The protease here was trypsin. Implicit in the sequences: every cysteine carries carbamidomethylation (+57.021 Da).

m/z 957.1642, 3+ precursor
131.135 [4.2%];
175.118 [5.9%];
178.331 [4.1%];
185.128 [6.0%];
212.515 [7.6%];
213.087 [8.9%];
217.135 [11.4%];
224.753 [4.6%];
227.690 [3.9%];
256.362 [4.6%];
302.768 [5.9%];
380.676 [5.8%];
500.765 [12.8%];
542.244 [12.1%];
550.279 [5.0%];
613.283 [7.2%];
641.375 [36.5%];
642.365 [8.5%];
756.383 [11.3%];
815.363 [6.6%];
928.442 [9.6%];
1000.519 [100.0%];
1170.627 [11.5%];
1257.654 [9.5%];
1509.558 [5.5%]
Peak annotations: 175.118 -> y1, 185.128 -> int(IA), 213.087 -> int(DP), 500.765 -> y10++, 542.244 -> b5, 613.283 -> b6, 641.375 -> y7, 815.363 -> b8, 928.442 -> b9, 1000.519 -> y10, 1170.627 -> y12, 1257.654 -> y13
Candidate: TDPDIAAMIGTSAALAISGIPFDGPIGAAR (confidence 0.90)
Molecular formula: C126H205N33O41S | Theoretical neutral mass: 2868.4691 Da | Share of listed intensity explained: 73% | Backbone bonds with an ion: 9 of 29